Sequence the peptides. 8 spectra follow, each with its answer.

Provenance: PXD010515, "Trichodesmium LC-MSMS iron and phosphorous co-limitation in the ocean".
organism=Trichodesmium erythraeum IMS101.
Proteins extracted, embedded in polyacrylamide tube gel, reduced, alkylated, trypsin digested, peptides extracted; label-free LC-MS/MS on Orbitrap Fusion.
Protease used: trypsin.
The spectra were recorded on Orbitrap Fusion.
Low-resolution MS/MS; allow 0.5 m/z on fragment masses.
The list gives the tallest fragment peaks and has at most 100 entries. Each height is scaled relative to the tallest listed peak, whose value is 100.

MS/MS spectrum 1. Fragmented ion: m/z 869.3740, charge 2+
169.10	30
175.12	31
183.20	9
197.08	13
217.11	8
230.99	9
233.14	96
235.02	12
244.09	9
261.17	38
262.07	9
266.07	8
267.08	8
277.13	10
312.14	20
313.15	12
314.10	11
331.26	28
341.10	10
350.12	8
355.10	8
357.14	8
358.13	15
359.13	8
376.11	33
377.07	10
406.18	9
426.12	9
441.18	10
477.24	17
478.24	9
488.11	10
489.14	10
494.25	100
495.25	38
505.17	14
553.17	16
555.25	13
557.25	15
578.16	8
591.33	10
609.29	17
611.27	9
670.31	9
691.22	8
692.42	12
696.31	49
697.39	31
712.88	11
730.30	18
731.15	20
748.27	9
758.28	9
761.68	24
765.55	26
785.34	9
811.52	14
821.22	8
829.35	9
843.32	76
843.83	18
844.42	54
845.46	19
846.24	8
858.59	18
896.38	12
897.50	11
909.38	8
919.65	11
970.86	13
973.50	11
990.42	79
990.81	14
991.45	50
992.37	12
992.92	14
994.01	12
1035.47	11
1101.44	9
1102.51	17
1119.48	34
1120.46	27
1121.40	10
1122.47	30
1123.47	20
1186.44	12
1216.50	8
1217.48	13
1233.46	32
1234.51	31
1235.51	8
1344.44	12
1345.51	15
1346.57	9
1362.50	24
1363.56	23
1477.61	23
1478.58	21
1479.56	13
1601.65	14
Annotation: {"175.12": "y1 +R", "331.26": "y3 +GV", "494.25": "y4 +Y", "609.29": "y5 +D", "696.31": "y6 +S", "843.32": "y7 +F", "990.42": "y8 +F", "1119.48": "y9 +E", "1233.46": "y10 +N", "1362.50": "y11 +E", "1477.61": "y12 +D", "261.17": "b2 +M(ox)L", "376.11": "b3 +D", "505.17": "b4 +E", "748.27": "b6 +NE", "1102.51": "y9-NH3", "1345.51": "y11-NH3", "358.13": "b3-H2O", "731.15": "b6-NH3", "233.14": "a2", "477.24": "y4-NH3 or a4", "730.30": "b6-H2O or y12-H2O(2+)", "1101.44": "y9-H2O or a9", "1216.50": "y10-NH3 or a10", "377.07": "b3+i", "495.25": "y4+i", "1120.46": "y9+i", "1346.57": "y11-NH3+i", "1363.56": "y11+i", "1478.58": "y12+i"}
Call: M(ox)LDENEFFSDYGVR (99%)
Modified residues: oxidation on M1
Chemical formula: C76H108N18O27S
Calculated mass: 1736.7352 Da
Cleavages seen: 11 of 13
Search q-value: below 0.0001
Organism: Trichodesmium erythraeum
Measured neutral mass: 1736.733 Da

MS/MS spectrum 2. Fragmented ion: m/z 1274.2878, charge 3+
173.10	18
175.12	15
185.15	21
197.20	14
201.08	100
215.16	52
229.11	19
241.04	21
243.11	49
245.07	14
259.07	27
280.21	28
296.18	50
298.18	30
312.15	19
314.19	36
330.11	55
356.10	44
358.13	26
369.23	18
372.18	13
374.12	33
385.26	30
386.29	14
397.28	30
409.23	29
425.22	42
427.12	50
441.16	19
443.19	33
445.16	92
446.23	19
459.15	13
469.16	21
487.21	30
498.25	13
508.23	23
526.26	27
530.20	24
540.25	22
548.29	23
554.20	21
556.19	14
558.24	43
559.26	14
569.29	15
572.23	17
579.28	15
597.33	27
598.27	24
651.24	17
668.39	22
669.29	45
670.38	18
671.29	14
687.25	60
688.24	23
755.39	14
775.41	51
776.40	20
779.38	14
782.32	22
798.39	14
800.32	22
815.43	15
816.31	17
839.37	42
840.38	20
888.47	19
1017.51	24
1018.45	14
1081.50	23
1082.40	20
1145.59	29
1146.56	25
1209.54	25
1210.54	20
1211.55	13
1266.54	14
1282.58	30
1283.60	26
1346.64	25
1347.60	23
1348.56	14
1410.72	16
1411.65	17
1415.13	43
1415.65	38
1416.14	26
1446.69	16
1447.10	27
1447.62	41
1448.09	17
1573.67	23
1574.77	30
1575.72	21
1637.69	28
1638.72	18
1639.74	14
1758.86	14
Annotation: {"175.12": "y1 +R", "385.26": "y3 +PL", "548.29": "y4 +Y", "782.32": "y6 +SM(ox)", "839.37": "y7 +G", "1081.50": "y9 +EI", "1209.54": "y10 +Q", "1346.64": "y11 +H", "1637.69": "y13 +YQ", "1446.69": "y25(2+)", "243.11": "b2 +EI", "314.19": "b3 +A", "443.19": "b4 +E", "572.23": "b5 +E", "687.25": "b6 +D", "800.32": "b7 +I", "296.18": "b3-H2O", "425.22": "b4-H2O", "554.20": "b5-H2O", "669.29": "b6-H2O", "215.16": "a2", "670.38": "b6-H2O+i", "688.24": "b6+i", "840.38": "y7+i", "1082.40": "y9+i", "1210.54": "y10+i", "1347.60": "y11+i", "1638.72": "y13+i"}
Call: EIAEEDIEPSIVEAAFQQAIYQHQEIGSM(ox)YPLR (99%)
Modified residues: oxidation on M29
Chemical formula: C169H258N42O57S
Calculated mass: 3819.8302 Da
Cleavages seen: 16 of 32
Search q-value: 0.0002
Organism: Trichodesmium erythraeum
Measured neutral mass: 3819.842 Da

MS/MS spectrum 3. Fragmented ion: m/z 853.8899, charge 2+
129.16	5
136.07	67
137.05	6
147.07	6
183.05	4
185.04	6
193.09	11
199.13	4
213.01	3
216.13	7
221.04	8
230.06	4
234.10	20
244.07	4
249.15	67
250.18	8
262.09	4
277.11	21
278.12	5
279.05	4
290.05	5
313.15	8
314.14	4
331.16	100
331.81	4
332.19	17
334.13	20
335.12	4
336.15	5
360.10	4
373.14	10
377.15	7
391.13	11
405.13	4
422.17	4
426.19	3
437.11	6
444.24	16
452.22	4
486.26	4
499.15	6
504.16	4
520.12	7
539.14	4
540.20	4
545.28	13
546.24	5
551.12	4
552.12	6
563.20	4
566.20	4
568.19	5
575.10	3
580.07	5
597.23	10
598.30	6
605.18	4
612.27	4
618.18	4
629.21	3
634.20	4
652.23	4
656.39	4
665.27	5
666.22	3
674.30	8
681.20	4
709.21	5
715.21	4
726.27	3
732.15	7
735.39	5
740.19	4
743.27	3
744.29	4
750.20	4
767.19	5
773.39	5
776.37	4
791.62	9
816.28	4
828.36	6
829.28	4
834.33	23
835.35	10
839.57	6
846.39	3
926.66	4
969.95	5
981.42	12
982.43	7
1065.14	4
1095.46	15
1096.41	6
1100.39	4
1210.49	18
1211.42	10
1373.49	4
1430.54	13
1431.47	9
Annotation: {"147.07": "y1 +K", "234.10": "y2 +S", "331.16": "y3 +P", "444.24": "y4 +L", "545.28": "y5 +T", "674.30": "y6 +E", "834.33": "y7 +C(cam)", "981.42": "y8 +F", "1095.46": "y9 +N", "1210.49": "y10 +D", "1373.49": "y11 +Y", "1430.54": "y12 +G", "277.11": "b2 +LY", "334.13": "b3 +G", "612.27": "b5 +YD", "726.27": "b6 +N", "216.13": "y2-H2O", "313.15": "y3-H2O", "426.19": "y4-H2O", "656.39": "y6-H2O", "816.28": "y7-H2O", "709.21": "b6-NH3", "249.15": "a2", "136.07": "imm(Y)", "546.24": "y5+i", "835.35": "y7+i", "982.43": "y8+i", "1096.41": "y9+i", "1211.42": "y10+i", "1431.47": "y12+i"}
Call: LYGYDNFC(cam)ETLPSK (99%)
Modified residues: carbamidomethylation on C8
Chemical formula: C77H111N17O25S
Calculated mass: 1705.7658 Da
Cleavages seen: 12 of 13
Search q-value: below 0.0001
Organism: Trichodesmium erythraeum
Measured neutral mass: 1705.765 Da

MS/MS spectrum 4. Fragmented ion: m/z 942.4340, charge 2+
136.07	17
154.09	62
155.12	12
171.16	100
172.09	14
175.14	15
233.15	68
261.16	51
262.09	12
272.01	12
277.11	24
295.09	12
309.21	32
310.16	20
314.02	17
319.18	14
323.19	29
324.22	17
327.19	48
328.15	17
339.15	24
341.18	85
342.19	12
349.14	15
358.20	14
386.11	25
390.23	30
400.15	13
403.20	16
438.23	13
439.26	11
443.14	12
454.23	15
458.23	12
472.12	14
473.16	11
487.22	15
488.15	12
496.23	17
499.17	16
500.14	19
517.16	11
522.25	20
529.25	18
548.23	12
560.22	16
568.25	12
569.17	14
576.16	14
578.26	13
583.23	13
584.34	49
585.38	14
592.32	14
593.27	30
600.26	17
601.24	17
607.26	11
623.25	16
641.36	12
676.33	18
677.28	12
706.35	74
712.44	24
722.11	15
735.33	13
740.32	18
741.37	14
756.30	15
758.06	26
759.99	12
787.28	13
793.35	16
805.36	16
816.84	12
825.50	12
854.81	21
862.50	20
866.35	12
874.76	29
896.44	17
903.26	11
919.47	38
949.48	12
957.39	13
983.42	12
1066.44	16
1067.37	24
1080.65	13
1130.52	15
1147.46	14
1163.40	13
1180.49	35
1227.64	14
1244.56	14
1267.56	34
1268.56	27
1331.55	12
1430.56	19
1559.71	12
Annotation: {"175.14": "y1 +R", "522.25": "y4 +SM(ox)L", "593.27": "y5 +A", "740.32": "y6 +F", "983.42": "y8 +NE", "1130.52": "y9 +F", "1244.56": "y10 +N", "1331.55": "y11 +S", "261.16": "b2 +IF", "390.23": "b3 +E", "233.15": "a2", "136.07": "imm(Y)"}
Call: IFEYSNFNEFASM(ox)LR (90%)
Modified residues: oxidation on M13
Chemical formula: C86H122N20O26S
Calculated mass: 1882.8560 Da
Cleavages seen: 10 of 14
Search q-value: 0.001
Organism: Trichodesmium erythraeum
Measured neutral mass: 1882.853 Da

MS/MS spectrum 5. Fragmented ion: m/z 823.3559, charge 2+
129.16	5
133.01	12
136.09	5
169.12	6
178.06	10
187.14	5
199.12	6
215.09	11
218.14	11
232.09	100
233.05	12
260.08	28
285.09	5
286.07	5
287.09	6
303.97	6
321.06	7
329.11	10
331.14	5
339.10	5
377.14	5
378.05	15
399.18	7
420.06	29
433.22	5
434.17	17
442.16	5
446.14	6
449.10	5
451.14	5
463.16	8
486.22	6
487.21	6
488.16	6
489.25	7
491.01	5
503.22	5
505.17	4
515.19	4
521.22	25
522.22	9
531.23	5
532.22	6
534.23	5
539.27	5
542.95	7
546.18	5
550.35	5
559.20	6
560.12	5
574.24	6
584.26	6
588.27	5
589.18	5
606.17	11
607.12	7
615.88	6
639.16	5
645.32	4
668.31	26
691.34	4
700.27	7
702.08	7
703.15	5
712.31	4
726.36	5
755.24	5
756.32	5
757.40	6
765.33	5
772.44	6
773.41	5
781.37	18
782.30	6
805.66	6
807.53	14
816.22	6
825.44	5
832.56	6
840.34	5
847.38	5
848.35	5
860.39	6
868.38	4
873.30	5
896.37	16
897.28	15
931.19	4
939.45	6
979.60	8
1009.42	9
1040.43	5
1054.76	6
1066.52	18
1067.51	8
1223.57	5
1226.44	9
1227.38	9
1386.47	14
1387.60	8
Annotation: {"218.14": "y2 +AK", "434.17": "y4 +SE", "521.22": "y5 +S", "668.31": "y6 +F", "781.37": "y7 +L", "896.37": "y8 +D", "1009.42": "y9 +I", "1066.52": "y10 +G", "1226.44": "y11 +C(cam)", "1386.47": "y12 +C(cam)", "260.08": "b2 +C(cam)V", "420.06": "b3 +C(cam)", "129.16": "y1-H2O", "329.11": "y3-H2O", "503.22": "y5-H2O", "133.01": "a1", "232.09": "a2", "522.22": "y5+i", "782.30": "y7+i", "1067.51": "y10+i", "1387.60": "y12+i"}
Call: C(cam)VC(cam)C(cam)GIDLFSSEAK (99%)
Modified residues: carbamidomethylation on C1, carbamidomethylation on C3 and carbamidomethylation on C4
Chemical formula: C67H108N18O24S3
Calculated mass: 1644.6946 Da
Cleavages seen: 10 of 13
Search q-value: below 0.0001
Organism: Trichodesmium erythraeum
Measured neutral mass: 1644.697 Da

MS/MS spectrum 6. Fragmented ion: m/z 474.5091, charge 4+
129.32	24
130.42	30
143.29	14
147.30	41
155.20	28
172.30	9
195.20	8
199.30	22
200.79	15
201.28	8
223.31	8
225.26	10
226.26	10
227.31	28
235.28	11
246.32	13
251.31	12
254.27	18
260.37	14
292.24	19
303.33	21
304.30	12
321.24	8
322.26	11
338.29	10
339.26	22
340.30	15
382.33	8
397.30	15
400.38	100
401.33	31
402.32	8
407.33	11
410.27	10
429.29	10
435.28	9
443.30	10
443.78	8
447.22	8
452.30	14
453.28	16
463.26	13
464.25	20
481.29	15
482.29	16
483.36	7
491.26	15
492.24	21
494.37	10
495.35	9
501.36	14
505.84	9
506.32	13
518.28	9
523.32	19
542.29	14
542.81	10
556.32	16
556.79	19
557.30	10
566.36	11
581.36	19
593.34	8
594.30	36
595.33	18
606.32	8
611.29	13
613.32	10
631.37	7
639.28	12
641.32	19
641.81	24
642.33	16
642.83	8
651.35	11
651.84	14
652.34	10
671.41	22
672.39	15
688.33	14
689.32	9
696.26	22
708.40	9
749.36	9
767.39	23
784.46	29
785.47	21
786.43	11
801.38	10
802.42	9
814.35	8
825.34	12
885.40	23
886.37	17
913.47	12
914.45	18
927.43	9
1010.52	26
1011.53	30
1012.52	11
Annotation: {"147.30": "y1 +K", "246.32": "y2 +V", "303.33": "y3 +G", "400.38": "y4 +P", "501.36": "y5 +T", "671.41": "y7 +GL", "784.46": "y8 +L", "913.47": "y9 +E", "1010.52": "y10 +P", "505.84": "y10(2+)", "651.35": "y13(2+) +PGH", "481.29": "b5", "594.30": "b6 +L", "885.40": "b9 +PGH", "443.30": "b9(2+)", "556.32": "b11(2+) +PE", "641.32": "b13(2+) +LG", "401.33": "y4+i", "595.33": "b6+i"}
Call: AANSHLPGHPELGLTPGVK (99%)
Modified residues: none
Chemical formula: C84H135N25O25
Calculated mass: 1894.0061 Da
Cleavages seen: 12 of 18
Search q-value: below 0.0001
Organism: Trichodesmium erythraeum
Measured neutral mass: 1894.007 Da

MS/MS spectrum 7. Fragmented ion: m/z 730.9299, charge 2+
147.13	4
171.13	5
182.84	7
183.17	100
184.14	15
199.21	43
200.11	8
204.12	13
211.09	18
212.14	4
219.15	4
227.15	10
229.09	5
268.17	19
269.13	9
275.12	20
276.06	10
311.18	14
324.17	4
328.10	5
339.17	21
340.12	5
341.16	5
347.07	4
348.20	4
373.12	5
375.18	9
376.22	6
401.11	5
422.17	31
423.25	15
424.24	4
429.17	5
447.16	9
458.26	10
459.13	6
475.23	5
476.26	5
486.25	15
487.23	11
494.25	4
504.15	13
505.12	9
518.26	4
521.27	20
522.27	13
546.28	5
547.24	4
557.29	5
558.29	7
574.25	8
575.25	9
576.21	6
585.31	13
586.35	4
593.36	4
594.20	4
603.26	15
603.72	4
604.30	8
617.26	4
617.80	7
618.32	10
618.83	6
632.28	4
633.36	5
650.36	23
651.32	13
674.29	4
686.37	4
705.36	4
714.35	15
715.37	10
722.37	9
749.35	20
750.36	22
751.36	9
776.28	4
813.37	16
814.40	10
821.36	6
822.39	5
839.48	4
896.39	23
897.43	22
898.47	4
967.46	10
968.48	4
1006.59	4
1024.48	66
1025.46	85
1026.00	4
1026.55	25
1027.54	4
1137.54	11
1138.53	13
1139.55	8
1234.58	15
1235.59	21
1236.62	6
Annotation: {"147.13": "y1 +K", "204.12": "y2 +G", "275.12": "y3 +A", "422.17": "y4 +F", "521.27": "y5 +V", "650.36": "y6 +E", "749.35": "y7 +V", "375.18": "y7(2+)", "896.39": "y8 +F", "967.46": "y9 +A", "1024.48": "y10 +G", "1137.54": "y11 +I", "1234.58": "y12 +P", "617.80": "y12(2+)", "674.29": "y13(2+) +I", "227.15": "b2 +II", "324.17": "b3 +P", "494.25": "b5 +IG", "632.28": "y6-H2O", "633.36": "y6-NH3", "199.21": "a2", "968.48": "y9+i"}
Call: IIPIGAFVEVFAGK (99%)
Modified residues: none
Chemical formula: C72H113N15O17
Calculated mass: 1459.8439 Da
Cleavages seen: 13 of 13
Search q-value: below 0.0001
Organism: Trichodesmium erythraeum
Measured neutral mass: 1459.845 Da

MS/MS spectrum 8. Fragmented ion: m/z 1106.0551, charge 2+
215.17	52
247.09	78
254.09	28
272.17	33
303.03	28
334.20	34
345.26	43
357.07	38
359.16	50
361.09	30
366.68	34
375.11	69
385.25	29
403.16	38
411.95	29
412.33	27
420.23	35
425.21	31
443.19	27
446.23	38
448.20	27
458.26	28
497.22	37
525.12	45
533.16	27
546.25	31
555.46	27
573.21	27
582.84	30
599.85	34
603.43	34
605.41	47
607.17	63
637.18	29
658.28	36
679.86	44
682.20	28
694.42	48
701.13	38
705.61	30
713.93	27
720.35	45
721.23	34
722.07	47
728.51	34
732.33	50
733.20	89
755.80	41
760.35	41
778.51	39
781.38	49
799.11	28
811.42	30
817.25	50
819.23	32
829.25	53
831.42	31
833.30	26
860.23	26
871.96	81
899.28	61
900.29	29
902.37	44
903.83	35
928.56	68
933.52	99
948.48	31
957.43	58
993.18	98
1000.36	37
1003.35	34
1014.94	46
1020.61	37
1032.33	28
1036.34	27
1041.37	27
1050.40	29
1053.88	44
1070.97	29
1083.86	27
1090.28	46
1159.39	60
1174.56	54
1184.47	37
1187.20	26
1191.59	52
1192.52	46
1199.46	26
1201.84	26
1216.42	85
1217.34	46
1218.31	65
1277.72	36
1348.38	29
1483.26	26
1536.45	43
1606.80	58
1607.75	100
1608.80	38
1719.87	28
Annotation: {"607.17": "y5", "720.35": "y6 +L", "1192.52": "y10", "1606.80": "y14", "1719.87": "y15 +I", "247.09": "b2 +VF", "334.20": "b3 +S", "605.41": "b6 +SAI", "403.16": "b4-H2O", "658.28": "b7-H2O"}
Call: VFSSAIAEVDENTKLTETEK (90%)
Modified residues: none
Chemical formula: C95H155N23O37
Calculated mass: 2210.0954 Da
Cleavages seen: 7 of 19
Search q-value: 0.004
Organism: Trichodesmium erythraeum
Measured neutral mass: 2210.096 Da